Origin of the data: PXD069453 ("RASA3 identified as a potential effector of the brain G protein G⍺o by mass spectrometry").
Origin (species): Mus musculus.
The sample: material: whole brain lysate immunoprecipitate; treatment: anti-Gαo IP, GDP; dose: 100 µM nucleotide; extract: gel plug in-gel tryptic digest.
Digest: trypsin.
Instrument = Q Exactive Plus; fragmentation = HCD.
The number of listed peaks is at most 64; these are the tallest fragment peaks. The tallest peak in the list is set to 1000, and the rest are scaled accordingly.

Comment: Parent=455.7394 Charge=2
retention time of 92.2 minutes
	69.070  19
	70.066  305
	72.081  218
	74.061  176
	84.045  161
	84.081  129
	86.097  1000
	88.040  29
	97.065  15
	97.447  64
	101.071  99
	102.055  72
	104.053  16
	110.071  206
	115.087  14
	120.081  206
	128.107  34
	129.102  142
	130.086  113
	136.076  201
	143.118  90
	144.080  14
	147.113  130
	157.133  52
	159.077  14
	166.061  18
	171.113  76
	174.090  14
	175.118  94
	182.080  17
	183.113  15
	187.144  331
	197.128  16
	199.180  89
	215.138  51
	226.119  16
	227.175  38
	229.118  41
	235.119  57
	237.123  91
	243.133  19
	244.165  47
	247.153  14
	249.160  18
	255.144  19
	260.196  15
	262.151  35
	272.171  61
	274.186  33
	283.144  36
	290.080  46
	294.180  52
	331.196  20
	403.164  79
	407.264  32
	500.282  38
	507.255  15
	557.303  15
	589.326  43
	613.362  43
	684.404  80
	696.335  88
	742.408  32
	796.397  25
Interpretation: TLC[Carbamidomethyl]EIFK [high, 95%]
Error: +1.4 ppm | Explained intensity: 53% | Organism: Mus musculus | Order not shown by the fragments: T1-L2, C3-E4
What each peak is:
ion	m/z
y_1	147.113
y_2	294.180
y_3	407.264
y_5	696.335
b_2	215.138
y_1-H2O	129.102
y_1-NH3	130.086
b_2-H2O	197.128
a_1	74.061
a_2	187.144
int. EI	243.133
int. C[Carbamidomethyl]E	290.080
int. LC[Carbamidomethyl]E	403.164
E-H2O immonium	84.045
K-NH3 immonium	84.081
L/I immonium	86.097
E immonium	102.055
F immonium	120.081